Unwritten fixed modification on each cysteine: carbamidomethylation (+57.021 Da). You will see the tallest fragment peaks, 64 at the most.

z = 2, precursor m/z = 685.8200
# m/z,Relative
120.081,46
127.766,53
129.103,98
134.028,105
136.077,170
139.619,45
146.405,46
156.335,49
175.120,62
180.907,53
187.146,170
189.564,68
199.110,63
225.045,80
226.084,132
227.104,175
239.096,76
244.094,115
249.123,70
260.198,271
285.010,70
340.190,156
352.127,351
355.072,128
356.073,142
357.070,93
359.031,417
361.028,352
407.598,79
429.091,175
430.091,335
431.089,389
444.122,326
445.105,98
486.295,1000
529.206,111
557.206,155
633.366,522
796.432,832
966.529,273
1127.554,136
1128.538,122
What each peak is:
F immonium	120.081
y_1-H2O	129.103
Y immonium	136.077
PE-CO internal	199.110
PE internal	227.104
y_2	260.198
PEI internal	340.190
b_4-H2O	444.122
b_4-NH3	445.105
y_4	486.295
b_5-H2O	557.206
y_5	633.366
y_6	796.432
y_8	966.529
Proposed peptides:
1. EN[+0.9840]CGIYFPEIK [98%]
Modifications: deamidation on N2
Calculated mass: 1369.6224 Da
Intensity explained: 51%
Bond coverage: 5 of 10
Neutral mass: 1369.625 Da
Residues the ladder does not order: E1-C3, G4-I5, P8-E9, I10-K11

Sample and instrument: Material from Homo sapiens was analysed. Proteolysis was carried out with trypsin. Fragmentation type: HCD.